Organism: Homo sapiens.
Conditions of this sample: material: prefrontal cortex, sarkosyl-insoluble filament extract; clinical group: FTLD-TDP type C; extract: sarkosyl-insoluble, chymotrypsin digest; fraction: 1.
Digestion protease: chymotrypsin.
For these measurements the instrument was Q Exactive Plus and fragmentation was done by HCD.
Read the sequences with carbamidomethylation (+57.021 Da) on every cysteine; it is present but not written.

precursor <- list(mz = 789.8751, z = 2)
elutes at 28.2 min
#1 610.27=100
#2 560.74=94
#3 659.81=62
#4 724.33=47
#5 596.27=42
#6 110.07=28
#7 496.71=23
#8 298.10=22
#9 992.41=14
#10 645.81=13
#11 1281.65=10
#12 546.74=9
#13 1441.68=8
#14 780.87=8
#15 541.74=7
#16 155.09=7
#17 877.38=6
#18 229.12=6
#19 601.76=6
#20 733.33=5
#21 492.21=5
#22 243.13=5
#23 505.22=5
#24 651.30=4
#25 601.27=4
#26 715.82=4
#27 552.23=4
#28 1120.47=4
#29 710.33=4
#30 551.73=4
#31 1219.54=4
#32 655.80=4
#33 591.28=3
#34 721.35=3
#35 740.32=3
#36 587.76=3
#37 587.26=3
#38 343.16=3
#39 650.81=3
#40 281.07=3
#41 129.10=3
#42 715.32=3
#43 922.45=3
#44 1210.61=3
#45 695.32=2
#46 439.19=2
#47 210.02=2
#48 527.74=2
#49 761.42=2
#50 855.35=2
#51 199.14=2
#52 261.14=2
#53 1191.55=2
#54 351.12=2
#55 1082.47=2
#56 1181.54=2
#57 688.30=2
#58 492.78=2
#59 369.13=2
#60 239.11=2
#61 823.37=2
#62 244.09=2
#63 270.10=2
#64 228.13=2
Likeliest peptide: HCAARSGHDQVVEL 99%
Modifications: only the fixed ones | Mass error: -0.8 ppm | Share of listed intensity explained: 84% | From protein: Ankyrin-2 (ANK2, Q01484) | Protein's organism: Homo sapiens | Observed mass: 1577.736 Da
Fragment matches:
610.27 → b11++
560.74 → b10++
659.81 → b12++
724.33 → b13++
596.27 → b5
110.07 → imm(H)
496.71 → b9++
298.10 → b2
992.41 → b9
1281.65 → y12
1441.68 → y13
780.87 → precursor-H2O++
877.38 → b8
229.12 → int(VE)
601.76 → b11-NH3++
243.13 → y2-H2O
651.30 → b12-NH3++
601.27 → b11-H2O++
715.82 → b13-NH3++
552.23 → b10-NH3++
1120.47 → b10
551.73 → b10-H2O++
1219.54 → b11
721.35 → y13++
740.32 → b7
343.16 → int(DQV)
650.81 → b12-H2O++
715.32 → b13-H2O++
1210.61 → y11
439.19 → b8++
199.14 → int(VV)
261.14 → y2
351.12 → b3-H2O
369.13 → b3
244.09 → int(DQ)
270.10 → a2
228.13 → int(QV)